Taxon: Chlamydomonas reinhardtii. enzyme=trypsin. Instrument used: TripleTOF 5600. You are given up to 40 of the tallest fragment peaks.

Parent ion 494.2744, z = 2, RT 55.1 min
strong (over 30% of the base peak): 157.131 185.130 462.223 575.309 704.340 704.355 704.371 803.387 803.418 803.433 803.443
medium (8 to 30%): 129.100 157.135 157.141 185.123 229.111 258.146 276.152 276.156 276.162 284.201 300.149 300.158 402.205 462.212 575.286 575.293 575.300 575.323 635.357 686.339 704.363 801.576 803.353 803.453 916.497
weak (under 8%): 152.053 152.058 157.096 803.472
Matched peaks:
276.156,y2 +EK
462.223,y4 +AD
575.300,y5 +L
704.340,y6 +E
803.418,y7 +V
402.205,y7(2+)
916.497,y8 +L
185.130,b2 +AL
284.201,b3 +V
258.146,y2-H2O
686.339,y6-H2O
157.135,a2
300.158,internal LAD
Potential peptides:
  ALVELADEK	0.99
Calculated mass: 986.5284 Da
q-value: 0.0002
Protein match: ATP synthase delta chain, chloroplastic (ATPD, Q42687)
Position in protein: 45-53
Species: Chlamydomonas reinhardtii
Neutral mass: 986.534 Da